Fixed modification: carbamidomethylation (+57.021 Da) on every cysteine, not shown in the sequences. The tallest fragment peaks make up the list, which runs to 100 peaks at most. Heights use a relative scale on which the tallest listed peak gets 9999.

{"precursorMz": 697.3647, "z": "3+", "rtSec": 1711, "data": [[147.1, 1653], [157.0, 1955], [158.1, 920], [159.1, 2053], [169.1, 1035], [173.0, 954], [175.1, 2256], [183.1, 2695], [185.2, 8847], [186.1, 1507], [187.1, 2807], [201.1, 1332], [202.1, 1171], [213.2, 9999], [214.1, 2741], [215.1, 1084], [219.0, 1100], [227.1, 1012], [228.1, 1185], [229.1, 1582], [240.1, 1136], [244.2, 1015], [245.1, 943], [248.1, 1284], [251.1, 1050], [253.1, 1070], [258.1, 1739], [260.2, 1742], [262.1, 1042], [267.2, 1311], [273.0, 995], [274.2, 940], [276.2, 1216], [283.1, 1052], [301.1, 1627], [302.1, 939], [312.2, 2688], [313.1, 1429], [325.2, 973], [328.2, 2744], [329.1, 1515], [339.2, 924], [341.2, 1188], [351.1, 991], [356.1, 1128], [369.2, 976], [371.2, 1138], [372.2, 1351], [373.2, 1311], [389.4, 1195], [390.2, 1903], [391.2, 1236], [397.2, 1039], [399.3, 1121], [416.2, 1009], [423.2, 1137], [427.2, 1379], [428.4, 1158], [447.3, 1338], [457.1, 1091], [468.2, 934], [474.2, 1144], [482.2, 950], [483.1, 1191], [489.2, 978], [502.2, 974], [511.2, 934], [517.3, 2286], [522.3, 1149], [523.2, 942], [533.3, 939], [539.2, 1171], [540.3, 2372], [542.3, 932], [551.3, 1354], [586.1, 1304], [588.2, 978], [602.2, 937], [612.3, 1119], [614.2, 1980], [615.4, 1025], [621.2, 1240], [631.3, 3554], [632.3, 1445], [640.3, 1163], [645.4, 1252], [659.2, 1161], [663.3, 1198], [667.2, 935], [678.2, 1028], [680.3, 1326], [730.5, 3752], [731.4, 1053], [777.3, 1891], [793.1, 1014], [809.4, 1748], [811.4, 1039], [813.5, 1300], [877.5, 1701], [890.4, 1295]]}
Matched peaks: 147.1: y1, 185.2: a2, 213.2: b2, 260.2: y2, 312.2: b3, 371.2: y3-18, 517.3: y5, 522.3: b5-18, 540.3: b5, 631.3: y6, 632.3: y6 13C, 730.5: y7 or b14^2, 877.5: y8
Proposed sequence: VLVIDVNSTNGTM[+15.9949]VNGAEIK
Confidence in the match: 99%
Other possibilities: none
Modified residues: oxidation on M13
Chemical formula: C88H152N24O32S
Precursor mass error: -0.1 ppm
Explained intensity: 28%
Cleavages seen: 8 of 19
From protein: Uncharacterized protein (CHLRE_12g534450v5, A8IVP1)
Species: Chlamydomonas reinhardtii
Neutral mass: 2089.072 Da
Residues the ladder does not order: V1-L2, I4-D5, V6-T12, M13-V14, G16-E18

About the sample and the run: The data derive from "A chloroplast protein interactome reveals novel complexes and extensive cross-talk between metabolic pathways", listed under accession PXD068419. Derived from Chlamydomonas reinhardtii. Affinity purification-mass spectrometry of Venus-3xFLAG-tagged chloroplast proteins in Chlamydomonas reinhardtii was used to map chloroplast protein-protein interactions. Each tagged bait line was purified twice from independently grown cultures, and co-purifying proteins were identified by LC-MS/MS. Enzyme used for proteolysis: trypsin. Which instrument? Orbitrap Fusion Lumos. Fragment tolerance: 0.5 m/z.